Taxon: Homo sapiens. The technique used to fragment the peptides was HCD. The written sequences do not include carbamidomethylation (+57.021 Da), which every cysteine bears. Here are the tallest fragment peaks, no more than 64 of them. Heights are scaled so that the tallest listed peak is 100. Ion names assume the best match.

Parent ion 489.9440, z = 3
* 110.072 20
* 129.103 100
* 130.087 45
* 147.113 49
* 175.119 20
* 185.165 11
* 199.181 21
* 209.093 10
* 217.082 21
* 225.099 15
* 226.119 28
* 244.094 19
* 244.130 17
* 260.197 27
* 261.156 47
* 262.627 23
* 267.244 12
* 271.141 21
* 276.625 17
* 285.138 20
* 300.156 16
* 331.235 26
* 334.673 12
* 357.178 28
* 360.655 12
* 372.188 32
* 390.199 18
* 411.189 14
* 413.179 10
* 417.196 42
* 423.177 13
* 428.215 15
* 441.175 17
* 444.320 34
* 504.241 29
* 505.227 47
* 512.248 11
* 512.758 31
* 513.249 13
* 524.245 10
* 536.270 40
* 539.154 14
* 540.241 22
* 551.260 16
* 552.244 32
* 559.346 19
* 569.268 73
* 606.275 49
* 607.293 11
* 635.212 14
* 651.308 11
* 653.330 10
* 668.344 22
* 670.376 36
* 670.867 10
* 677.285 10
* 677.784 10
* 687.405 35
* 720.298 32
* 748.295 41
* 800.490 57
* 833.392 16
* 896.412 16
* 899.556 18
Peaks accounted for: 110.07: H immonium; 129.10: y1-H2O; 130.09: y1-NH3; 147.11: y1; 260.20: y2; 276.63: b5-NH3++; 285.14: b5++; 300.16: DIA internal; 331.24: y3; 334.67: b6++; 357.18: IQD internal; 428.22: QDIA internal; 441.18: SESH internal; 444.32: y4; 504.24: b9-NH3++; 512.76: b9++; 551.26: b5-H2O; 552.24: b5-NH3; 559.35: y5; 569.27: b5; 651.31: b6-NH3; 668.34: b6; 687.41: y6; 800.49: y7; 899.56: y8
Matches:
- KSESHVIQDIALK | 0.99
Elemental formula: C64H110N18O21 | Calculated mass: 1466.8093 Da | Precursor mass error: +0.6 ppm | Share of listed intensity explained: 48% | Backbone bonds with an ion: 8 of 12 | Taxon: Homo sapiens | Order taken from the database: K1-H5